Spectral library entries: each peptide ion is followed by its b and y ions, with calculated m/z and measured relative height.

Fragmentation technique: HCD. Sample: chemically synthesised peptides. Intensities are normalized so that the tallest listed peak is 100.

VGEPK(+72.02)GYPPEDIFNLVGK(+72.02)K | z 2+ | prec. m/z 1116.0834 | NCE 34
147.113,"9.6" (y1)
157.097,"6.5" (b2)
286.140,"11.4" (b3)
347.229,"5.9" (y2)
404.250,"25.8" (y3)
503.319,"13.4" (y4)
583.309,"4.7" (b5)
616.403,"6.6" (y5)
640.330,"6.3" (b6)
714.890,"14.0" (y12^2+)
730.446,"13.9" (y6)
803.393,"18.6" (b7)
877.514,"11.4" (y7)
990.598,"14.4" (y8)
1105.625,"3.3" (y9)
1234.668,"4.5" (y10)
1331.721,"16.8" (y11)
1428.773,"100.0" (y12)
1591.837,"3.9" (y13)
1648.858,"9.6" (y14)

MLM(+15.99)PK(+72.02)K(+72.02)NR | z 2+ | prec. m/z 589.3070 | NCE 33
175.119,"4.5" (y1)
245.132,"13.8" (b2)
289.162,"2.7" (y2)
345.201,"0.6" (y4^2+)
392.167,"6.6" (b3)
393.727,"15.2" (y5^2+)
467.245,"6.3" (y6^2+)
489.278,"7.5" (y3)
523.787,"0.3" (y7^2+)
689.336,"0.3" (b5)
689.394,"7.5" (y4)
786.447,"100.0" (y5)
933.482,"13.7" (y6)
1046.566,"1.7" (y7)

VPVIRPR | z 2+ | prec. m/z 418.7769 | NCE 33
175.119,"5.4" (y1)
197.128,"9.7" (b2)
271.182,"1.5" (y4^2+)
272.172,"4.3" (y2)
296.197,"0.9" (b3)
320.716,"2.4" (y5^2+)
369.243,"100.0" (y6^2+)
428.273,"2.0" (y3)
541.357,"5.9" (y4)
565.382,"0.7" (b5)
640.425,"9.5" (y5)
662.435,"0.6" (b6)
737.478,"10.0" (y6)

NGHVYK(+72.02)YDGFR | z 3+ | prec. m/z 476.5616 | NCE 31
155.069,"3.2" (b3^2+)
172.072,"1.5" (b2)
175.119,"34.6" (y1)
204.603,"0.4" (b4^2+)
247.622,"1.9" (y4^2+)
309.131,"40.1" (b3)
322.187,"9.7" (y2)
329.153,"4.1" (y5^2+)
379.209,"100.0" (y3)
386.193,"11.4" (b6^2+)
408.199,"50.0" (b4)
429.211,"5.8" (y6^2+)
494.236,"88.5" (y4)
525.238,"1.0" (b8^2+)
571.262,"39.5" (b5)
627.283,"0.4" (b10^2+)
657.299,"86.2" (y5)
771.378,"23.4" (b6)
857.415,"5.4" (y6)
934.442,"1.2" (b7)
1020.479,"2.6" (y7)
1106.490,"0.1" (b9)
1119.547,"1.7" (y8)

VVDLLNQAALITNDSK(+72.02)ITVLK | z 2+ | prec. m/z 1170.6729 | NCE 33
147.113,"19.1" (y1)
199.144,"14.0" (b2)
260.197,"32.2" (y2)
314.171,"100.0" (b3)
427.255,"39.2" (b4)
460.313,"37.4" (y4)
540.339,"12.8" (b5)
573.397,"14.9" (y5)
853.478,"13.2" (b8)
860.545,"13.1" (y7)
1190.663,"68.7" (y10)
1303.747,"50.1" (y11)
1416.831,"29.3" (y12)
1487.868,"37.3" (y13)
1558.905,"26.9" (y14)
1801.007,"16.5" (y16)

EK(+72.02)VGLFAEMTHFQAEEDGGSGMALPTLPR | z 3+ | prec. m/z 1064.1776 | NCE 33
175.119,"36.2" (y1)
272.172,"31.6" (y2)
330.166,"53.5" (b2)
385.256,"10.1" (y3)
429.234,"19.3" (b3)
583.356,"100.0" (y5)
696.440,"11.5" (y6)
767.477,"27.6" (y7)
898.518,"9.5" (y8)
955.539,"38.5" (y9)
1042.571,"17.2" (y10)
1057.502,"10.2" (y20^2+)
1099.593,"10.8" (y11)
1156.614,"34.5" (y12)
1178.576,"8.5" (b10)
1271.641,"24.7" (y13)
1296.597,"11.4" (y24^2+)
1381.649,"23.3" (y26^2+)
1400.684,"12.8" (y14)
1431.183,"18.8" (y27^2+)
1600.764,"16.6" (y16)
1728.822,"13.4" (y17)
1875.891,"15.3" (y18)

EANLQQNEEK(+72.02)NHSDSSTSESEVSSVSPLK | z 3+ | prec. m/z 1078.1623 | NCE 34
147.113,"28.6" (y1)
201.087,"18.8" (b2)
260.197,"16.6" (y2)
315.130,"72.8" (b3)
357.250,"100.0" (y3)
428.214,"15.0" (b4)
444.282,"90.8" (y4)
630.382,"19.5" (y6)
675.343,"43.2" (y13^2+)
717.414,"33.7" (y7)
816.483,"32.8" (y8)
1032.557,"39.7" (y10)
1153.535,"16.0" (y21^2+)
1161.600,"20.1" (y11)
1248.632,"20.4" (y12)
1275.078,"15.5" (y23^2+)
1638.771,"15.7" (y16)
1725.802,"20.1" (y17)

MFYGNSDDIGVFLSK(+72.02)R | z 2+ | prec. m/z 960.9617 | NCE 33
175.119,"45.7" (y1)
279.116,"34.4" (b2)
375.235,"9.1" (y2)
442.180,"3.8" (b3)
462.267,"27.4" (y3)
499.201,"4.2" (b4)
575.351,"22.4" (y4)
722.420,"54.0" (y5)
821.488,"11.8" (y6)
878.509,"100.0" (y7)
991.594,"49.9" (y8)
1106.620,"37.5" (y9)
1221.647,"27.4" (y10)
1308.679,"34.7" (y11)
1422.722,"19.9" (y12)
1479.744,"47.6" (y13)
1642.807,"19.9" (y14)

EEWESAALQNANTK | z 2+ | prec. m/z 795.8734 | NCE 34
147.113,"92.2" (y1)
248.160,"23.6" (y2)
259.092,"46.0" (b2)
362.203,"27.2" (y3)
433.241,"30.5" (y4)
547.283,"47.5" (y5)
788.426,"77.6" (y7)
859.463,"73.3" (y8)
930.500,"53.9" (y9)
1017.532,"100.0" (y10)
1146.575,"41.4" (y11)

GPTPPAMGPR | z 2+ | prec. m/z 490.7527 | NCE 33
155.081,"34.1" (b2)
175.119,"16.0" (y1)
256.129,"14.6" (b3)
272.172,"3.4" (y2)
314.665,"30.8" (y6^2+)
329.193,"4.5" (y3)
353.182,"0.8" (b4)
363.192,"94.4" (y7^2+)
460.234,"4.5" (y4)
531.271,"17.9" (y5)
628.324,"100.0" (y6)
725.376,"96.0" (y7)
826.424,"24.0" (y8)

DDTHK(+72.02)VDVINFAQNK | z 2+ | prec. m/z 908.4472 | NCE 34
147.113,"36.3" (y1)
261.156,"54.5" (y2)
389.214,"24.1" (y3)
460.251,"33.0" (y4)
469.168,"54.6" (b4)
607.320,"19.2" (y5)
669.284,"100.0" (b5)
721.363,"22.3" (y6)
768.352,"30.9" (b6)
883.379,"54.1" (b7)
982.448,"56.8" (b8)
1048.542,"34.1" (y9)
1095.532,"21.3" (b9)
1147.611,"41.5" (y10)
1209.575,"19.8" (b10)
1347.727,"23.4" (y11)
1356.643,"24.0" (b11)

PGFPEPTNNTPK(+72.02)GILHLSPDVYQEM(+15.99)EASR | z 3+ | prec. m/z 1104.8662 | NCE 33
155.081,"100.0" (b2)
175.119,"64.3" (y1)
302.150,"83.5" (b3)
333.188,"20.2" (y3)
399.203,"27.9" (b4)
528.245,"82.6" (b5)
886.952,"16.6" (b16^2+)
943.494,"18.0" (b17^2+)
1029.431,"23.2" (y8)
1129.560,"38.7" (y19^2+)
1294.126,"13.8" (y22^2+)
1340.579,"80.5" (y11)
1393.177,"54.6" (y24^2+)
1427.611,"81.6" (y12)
1506.224,"31.5" (y26^2+)
1540.695,"39.1" (y13)
1635.838,"18.1" (b15)
1677.754,"21.7" (y14)

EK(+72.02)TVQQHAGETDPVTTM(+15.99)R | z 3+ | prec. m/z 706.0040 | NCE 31
175.119,"26.0" (y1)
212.105,"0.8" (y3^2+)
262.628,"3.7" (y4^2+)
322.154,"2.2" (y2)
330.166,"36.8" (b2)
360.689,"29.2" (y6^2+)
418.203,"4.7" (y7^2+)
423.202,"15.9" (y3)
431.214,"14.4" (b3)
497.751,"6.0" (b8^2+)
524.250,"44.3" (y4)
526.262,"4.5" (b9^2+)
530.282,"0.6" (b4)
590.783,"2.2" (b10^2+)
623.318,"24.4" (y5)
658.341,"1.4" (b5)
665.806,"27.3" (y12^2+)
720.371,"100.0" (y6)
729.836,"13.8" (y13^2+)
786.399,"1.7" (b6)
793.865,"11.7" (y14^2+)
796.881,"2.0" (b14^2+)
835.398,"17.4" (y7)
843.399,"24.3" (y15^2+)
893.923,"58.5" (y16^2+)
936.445,"14.7" (y8)
993.981,"3.3" (y17^2+)
1065.488,"8.0" (y9)
1122.510,"15.7" (y10)
1180.559,"2.3" (b10)
1193.547,"10.8" (y11)
1330.606,"7.7" (y12)
1396.634,"1.3" (b12)

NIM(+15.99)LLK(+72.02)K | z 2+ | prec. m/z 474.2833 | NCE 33
147.113,"61.1" (y1)
228.134,"31.7" (b2)
347.229,"100.0" (y2)
360.720,"3.5" (y5^2+)
375.170,"23.4" (b3)
417.262,"6.7" (y6^2+)
460.313,"50.2" (y3)
488.254,"5.5" (b4)
573.397,"60.9" (y4)
720.432,"73.0" (y5)